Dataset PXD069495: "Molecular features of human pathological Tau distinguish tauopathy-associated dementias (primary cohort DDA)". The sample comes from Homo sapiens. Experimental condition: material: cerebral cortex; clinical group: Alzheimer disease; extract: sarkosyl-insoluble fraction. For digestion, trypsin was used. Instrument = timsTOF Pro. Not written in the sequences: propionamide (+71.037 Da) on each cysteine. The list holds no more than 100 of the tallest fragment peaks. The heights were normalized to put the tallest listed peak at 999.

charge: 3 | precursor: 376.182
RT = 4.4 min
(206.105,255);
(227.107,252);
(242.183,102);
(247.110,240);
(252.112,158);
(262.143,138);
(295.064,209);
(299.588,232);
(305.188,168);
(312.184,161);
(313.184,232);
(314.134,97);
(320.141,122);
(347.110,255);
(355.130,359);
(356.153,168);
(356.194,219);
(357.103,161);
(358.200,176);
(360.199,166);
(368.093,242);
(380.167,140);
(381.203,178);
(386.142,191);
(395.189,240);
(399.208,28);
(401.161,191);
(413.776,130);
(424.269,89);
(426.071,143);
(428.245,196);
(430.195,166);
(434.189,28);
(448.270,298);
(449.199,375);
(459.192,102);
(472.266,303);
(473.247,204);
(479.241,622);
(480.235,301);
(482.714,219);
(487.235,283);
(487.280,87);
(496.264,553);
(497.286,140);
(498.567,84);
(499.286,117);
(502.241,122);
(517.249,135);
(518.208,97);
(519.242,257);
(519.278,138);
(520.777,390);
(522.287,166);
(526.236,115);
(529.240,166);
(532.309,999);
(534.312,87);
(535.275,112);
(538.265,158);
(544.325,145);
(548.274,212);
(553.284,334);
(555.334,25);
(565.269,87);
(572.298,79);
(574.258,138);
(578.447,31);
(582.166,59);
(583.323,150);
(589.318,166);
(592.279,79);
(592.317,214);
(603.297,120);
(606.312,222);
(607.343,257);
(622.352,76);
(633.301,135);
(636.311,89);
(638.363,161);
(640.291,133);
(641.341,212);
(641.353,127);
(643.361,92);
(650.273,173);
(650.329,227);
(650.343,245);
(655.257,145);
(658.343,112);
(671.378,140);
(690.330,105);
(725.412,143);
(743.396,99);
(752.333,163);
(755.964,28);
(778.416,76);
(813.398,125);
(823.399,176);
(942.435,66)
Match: SPEYPGPSHR (0.99)
Chemical formula: C49H71N15O16
Observed mass: 1125.524 Da
Order taken from the database: S1-P2, H9-R10
Labelled peaks: 312.184 -> y2, 314.134 -> b3, 381.203 -> y3-H2O, 399.208 -> y3, 459.192 -> b4-H2O, 479.241 -> y4-NH3, 496.264 -> y4, 535.275 -> y5-H2O, 553.284 -> y5, 574.258 -> b5, 633.301 -> y6-NH3, 650.343 -> y6, 813.398 -> y7, 942.435 -> y8